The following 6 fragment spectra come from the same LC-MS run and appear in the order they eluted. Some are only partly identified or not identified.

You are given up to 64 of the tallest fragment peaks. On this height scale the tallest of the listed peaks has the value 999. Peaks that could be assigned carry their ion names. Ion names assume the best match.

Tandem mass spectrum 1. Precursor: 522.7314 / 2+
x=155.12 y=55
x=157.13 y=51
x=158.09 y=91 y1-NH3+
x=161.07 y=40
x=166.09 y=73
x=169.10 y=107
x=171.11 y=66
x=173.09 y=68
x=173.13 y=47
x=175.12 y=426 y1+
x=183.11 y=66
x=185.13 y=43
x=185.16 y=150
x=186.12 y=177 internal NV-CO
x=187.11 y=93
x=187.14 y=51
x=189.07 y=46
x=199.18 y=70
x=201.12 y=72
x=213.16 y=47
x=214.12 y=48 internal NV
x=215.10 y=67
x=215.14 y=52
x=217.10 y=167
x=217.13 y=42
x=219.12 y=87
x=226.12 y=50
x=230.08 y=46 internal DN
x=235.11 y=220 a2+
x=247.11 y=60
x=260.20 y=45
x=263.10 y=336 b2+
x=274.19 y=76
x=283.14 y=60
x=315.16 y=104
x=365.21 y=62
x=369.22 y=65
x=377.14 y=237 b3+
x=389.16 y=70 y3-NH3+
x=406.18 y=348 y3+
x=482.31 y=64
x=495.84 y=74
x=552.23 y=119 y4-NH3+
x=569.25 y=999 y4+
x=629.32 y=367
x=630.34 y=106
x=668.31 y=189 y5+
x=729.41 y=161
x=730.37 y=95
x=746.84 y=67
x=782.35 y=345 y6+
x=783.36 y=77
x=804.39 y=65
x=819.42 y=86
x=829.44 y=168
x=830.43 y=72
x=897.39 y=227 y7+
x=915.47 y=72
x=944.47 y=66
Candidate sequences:
* FDNVYGC[+71.0371]R - 0.75

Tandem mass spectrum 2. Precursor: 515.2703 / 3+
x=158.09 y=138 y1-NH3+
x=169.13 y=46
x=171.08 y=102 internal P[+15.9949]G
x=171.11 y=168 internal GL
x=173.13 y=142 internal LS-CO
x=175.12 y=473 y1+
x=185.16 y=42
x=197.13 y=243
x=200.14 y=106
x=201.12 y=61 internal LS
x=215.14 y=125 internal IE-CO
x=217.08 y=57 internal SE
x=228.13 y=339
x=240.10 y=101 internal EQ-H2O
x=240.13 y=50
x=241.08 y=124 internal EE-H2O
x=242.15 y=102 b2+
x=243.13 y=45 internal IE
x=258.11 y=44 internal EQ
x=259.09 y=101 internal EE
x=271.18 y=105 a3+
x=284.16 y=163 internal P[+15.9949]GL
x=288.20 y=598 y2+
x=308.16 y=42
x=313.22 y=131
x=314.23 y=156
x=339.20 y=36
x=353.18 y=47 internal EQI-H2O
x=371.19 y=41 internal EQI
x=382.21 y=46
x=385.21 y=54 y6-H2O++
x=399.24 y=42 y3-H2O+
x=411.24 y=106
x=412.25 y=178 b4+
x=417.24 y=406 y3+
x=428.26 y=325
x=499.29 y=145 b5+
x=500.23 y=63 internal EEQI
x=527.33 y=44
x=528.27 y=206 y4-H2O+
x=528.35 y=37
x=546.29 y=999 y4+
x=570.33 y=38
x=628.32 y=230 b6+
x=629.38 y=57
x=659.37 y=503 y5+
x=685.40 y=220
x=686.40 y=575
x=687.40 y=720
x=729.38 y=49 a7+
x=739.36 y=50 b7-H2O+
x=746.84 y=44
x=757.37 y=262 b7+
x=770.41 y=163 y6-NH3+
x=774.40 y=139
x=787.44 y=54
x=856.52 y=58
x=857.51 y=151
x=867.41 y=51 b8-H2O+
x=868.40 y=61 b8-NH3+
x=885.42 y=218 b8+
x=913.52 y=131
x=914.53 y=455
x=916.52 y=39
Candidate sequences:
* KP[+15.9949]GLSEEQIEEIR - 0.75

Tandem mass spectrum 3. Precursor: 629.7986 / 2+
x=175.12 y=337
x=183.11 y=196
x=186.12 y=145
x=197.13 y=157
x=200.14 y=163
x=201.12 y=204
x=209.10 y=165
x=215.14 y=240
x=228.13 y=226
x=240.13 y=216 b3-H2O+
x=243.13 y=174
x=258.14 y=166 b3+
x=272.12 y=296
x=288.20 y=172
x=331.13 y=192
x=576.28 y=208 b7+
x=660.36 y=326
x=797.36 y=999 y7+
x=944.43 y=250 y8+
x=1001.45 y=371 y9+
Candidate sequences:
* ASVGFGGSC[+71.0371]FQK - 0.35

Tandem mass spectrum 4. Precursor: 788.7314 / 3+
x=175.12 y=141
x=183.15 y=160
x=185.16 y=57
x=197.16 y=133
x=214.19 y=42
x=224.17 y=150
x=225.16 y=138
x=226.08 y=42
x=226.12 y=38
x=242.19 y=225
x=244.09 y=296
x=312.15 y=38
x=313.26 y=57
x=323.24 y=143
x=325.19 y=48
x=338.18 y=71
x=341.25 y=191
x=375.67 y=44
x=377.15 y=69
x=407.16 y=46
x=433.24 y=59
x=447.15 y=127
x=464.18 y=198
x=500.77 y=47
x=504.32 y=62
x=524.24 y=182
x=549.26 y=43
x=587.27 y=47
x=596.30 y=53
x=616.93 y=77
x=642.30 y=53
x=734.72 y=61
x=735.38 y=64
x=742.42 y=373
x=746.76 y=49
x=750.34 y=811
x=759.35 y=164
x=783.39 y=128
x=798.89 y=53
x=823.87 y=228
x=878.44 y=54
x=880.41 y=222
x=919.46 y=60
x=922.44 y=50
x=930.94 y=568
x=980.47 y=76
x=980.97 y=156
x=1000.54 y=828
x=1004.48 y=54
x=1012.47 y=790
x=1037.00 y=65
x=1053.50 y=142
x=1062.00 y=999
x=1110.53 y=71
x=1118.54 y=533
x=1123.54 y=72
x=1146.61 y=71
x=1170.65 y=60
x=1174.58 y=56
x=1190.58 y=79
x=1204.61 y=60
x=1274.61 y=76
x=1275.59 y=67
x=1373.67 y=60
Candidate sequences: unassigned

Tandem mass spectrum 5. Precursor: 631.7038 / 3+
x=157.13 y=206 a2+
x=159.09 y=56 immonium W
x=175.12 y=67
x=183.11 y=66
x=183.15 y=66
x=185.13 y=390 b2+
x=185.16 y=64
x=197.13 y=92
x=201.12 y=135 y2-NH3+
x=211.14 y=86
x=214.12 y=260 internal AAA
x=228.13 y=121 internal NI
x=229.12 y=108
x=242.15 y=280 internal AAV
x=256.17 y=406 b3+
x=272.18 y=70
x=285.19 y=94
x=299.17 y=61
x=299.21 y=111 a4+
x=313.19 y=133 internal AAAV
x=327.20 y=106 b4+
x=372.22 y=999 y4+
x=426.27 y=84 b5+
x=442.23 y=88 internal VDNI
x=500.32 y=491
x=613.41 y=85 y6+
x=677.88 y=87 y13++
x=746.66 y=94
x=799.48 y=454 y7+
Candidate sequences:
* IAAAVLGGVDNIWVK[+14.0157]PGAK - 0.25
* IAAAVLGGVD[+14.0157]NIWVKPGAK - 0.05
The doubt is over which residue is modified.

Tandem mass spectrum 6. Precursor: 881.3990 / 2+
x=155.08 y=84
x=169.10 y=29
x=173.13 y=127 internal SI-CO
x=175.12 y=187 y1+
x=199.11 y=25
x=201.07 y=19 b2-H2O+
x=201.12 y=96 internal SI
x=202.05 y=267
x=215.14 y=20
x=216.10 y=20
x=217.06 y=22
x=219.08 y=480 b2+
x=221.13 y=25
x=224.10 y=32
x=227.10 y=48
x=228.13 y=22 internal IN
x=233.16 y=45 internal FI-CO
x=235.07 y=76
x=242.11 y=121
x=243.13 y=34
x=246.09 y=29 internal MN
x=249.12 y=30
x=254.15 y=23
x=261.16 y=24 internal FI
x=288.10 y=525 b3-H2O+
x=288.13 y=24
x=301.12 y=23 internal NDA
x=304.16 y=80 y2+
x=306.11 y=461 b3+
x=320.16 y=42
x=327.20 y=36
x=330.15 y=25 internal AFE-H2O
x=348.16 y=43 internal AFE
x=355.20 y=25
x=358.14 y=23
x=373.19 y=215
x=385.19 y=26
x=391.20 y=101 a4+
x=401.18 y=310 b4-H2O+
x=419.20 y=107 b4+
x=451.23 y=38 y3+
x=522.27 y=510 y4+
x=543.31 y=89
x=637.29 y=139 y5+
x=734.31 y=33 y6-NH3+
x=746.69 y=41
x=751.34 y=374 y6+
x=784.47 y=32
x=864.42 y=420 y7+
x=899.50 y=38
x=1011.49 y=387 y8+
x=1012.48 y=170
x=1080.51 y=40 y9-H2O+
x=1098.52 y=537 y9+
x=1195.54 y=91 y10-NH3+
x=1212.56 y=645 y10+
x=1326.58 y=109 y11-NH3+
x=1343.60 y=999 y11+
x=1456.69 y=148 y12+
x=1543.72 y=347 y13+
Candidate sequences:
* SMSIMNSFINDAFER - 0.75

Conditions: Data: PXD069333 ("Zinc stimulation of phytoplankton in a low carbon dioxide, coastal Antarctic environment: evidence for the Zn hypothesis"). Conditions of this sample: organism: marine phytoplankton community (marine metagenome); material: seawater particulate biomass on GFF filter; setting: coastal Antarctic surface ocean, shipboard incubation. Digested with trypsin. The instrument was Orbitrap Fusion.